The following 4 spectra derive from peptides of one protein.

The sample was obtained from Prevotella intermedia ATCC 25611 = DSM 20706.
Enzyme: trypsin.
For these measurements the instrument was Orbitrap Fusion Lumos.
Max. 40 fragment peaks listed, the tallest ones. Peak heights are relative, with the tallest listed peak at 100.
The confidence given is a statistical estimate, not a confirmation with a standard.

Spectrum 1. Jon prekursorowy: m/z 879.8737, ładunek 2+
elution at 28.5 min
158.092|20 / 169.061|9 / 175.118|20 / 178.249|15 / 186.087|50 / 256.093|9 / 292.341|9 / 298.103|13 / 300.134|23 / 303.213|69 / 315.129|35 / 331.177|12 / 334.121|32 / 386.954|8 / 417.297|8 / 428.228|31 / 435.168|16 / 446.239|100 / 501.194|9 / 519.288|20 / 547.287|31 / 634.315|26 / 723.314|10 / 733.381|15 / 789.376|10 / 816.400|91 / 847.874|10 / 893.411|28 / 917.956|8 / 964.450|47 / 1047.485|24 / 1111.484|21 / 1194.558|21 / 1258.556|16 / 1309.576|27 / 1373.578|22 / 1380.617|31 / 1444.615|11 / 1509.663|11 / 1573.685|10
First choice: NAEADFM[+15.9949]AC[+57.0215]VDTDKR [almost certain, 99%]
Assigned peaks:
* 158.092 = a2
* 169.061 = b2-NH3
* 175.118 = y1
* 186.087 = b2
* 298.103 = b3-NH3
* 303.213 = y2
* 315.129 = b3
* 501.194 = b5
* 519.288 = y4
* 634.315 = y5
* 733.381 = y6
* 847.874 = p-CH4SO^2
* 893.411 = y7
* 964.450 = y8
* 1047.485 = y9-CH4SO
* 1111.484 = y9
* 1194.558 = y10-CH4SO
* 1258.556 = y10
* 1309.576 = y11-CH4SO
* 1373.578 = y11
* 1380.617 = y12-CH4SO
* 1444.615 = y12
* 1509.663 = y13-CH4SO

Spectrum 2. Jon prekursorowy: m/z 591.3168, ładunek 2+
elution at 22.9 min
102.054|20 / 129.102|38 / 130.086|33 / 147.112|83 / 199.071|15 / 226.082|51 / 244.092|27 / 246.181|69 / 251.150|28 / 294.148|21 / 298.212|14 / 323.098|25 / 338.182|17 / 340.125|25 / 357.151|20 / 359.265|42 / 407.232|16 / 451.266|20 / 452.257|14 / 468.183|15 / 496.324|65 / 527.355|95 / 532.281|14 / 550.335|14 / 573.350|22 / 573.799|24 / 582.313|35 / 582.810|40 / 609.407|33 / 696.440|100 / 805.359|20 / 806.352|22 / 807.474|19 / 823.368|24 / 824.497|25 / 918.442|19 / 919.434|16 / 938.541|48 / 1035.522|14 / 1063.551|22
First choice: ENNQSIHIVK [almost certain, 99%]
Assigned peaks:
* 102.054 = a1
* 129.102 = y1-H2O
* 130.086 = y1-NH3
* 147.112 = y1
* 226.082 = b2-H2O
* 244.092 = b2
* 246.181 = y2
* 251.150 = int IH
* 338.182 = int SIH
* 340.125 = b3-H2O
* 357.151 = int NNQ
* 359.265 = y3
* 451.266 = int SIHI
* 468.183 = b4-H2O
* 496.324 = y4
* 582.313 = p-H2O^2
* 582.810 = p-H2O^2 13C
* 609.407 = y5
* 696.440 = y6
* 805.359 = b7-H2O
* 807.474 = y7-NH3
* 823.368 = b7
* 824.497 = y7
* 918.442 = b8-H2O
* 919.434 = b8-NH3
* 938.541 = y8
* 1035.522 = b9

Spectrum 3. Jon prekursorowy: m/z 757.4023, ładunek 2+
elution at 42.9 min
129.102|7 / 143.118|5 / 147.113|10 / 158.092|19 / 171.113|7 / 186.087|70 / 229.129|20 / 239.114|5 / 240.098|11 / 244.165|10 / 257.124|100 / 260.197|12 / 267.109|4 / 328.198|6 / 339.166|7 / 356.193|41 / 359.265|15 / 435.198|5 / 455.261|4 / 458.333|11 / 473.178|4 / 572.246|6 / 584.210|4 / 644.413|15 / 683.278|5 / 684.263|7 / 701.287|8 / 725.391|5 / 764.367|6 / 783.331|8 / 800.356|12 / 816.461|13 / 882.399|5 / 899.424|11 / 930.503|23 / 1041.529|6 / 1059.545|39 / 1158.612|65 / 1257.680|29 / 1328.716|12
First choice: NAAVVENGDWVVLK [almost certain, 99%]
Assigned peaks:
* 129.102 = y1-H2O
* 143.118 = int AV-CO
* 147.113 = y1
* 158.092 = a2
* 171.113 = int AV
* 186.087 = b2
* 229.129 = a3
* 239.114 = b3-H2O
* 240.098 = b3-NH3
* 257.124 = b3
* 260.197 = y2
* 328.198 = a4
* 339.166 = b4-NH3
* 356.193 = b4
* 359.265 = y3
* 455.261 = b5
* 458.333 = y4
* 473.178 = int NGDW
* 644.413 = y5
* 816.461 = y7
* 930.503 = y8
* 1041.529 = y9-H2O
* 1059.545 = y9
* 1158.612 = y10
* 1257.680 = y11
* 1328.716 = y12

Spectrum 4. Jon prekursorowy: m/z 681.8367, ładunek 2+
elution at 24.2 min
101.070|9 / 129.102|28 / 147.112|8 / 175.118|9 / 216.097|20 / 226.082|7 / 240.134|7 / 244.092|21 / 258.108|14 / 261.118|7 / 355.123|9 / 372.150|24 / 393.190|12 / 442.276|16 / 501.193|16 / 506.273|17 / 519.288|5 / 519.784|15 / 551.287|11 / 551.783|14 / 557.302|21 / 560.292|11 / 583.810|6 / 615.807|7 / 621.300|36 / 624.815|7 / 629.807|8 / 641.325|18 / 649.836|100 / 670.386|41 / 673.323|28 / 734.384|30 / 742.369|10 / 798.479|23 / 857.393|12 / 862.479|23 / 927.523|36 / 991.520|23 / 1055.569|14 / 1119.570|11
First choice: NEQEKIDIAM[+15.9949]R [almost certain, 99%]
Assigned peaks:
* 101.070 = imm. Q
* 175.118 = y1
* 216.097 = a2
* 226.082 = b2-H2O
* 244.092 = b2
* 258.108 = int EQ
* 355.123 = b3-NH3
* 372.150 = b3
* 393.190 = y3
* 442.276 = y4-CH4SO
* 501.193 = b4
* 506.273 = y4
* 551.287 = y9-H2O^2
* 551.783 = y9-NH3^2
* 557.302 = y5-CH4SO
* 560.292 = y9^2
* 615.807 = y10-H2O^2
* 621.300 = y5
* 624.815 = y10^2
* 649.836 = p-CH4SO^2
* 670.386 = y6-CH4SO
* 673.323 = p-NH3^2
* 734.384 = y6
* 742.369 = b6
* 798.479 = y7-CH4SO
* 857.393 = b7
* 862.479 = y7
* 927.523 = y8-CH4SO
* 991.520 = y8
* 1119.570 = y9

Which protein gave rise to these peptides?
Alanine--tRNA ligase (alaS, A0AAD1BIR5).

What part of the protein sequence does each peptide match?
NEQEKIDIAMR (303-313), NAAVVENGDWVVLK (473-486), ENNQSIHIVK (556-565), NAEADFMACVDTDKR (570-584).

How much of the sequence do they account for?
Coverage by residue: 50 of 901 (6%).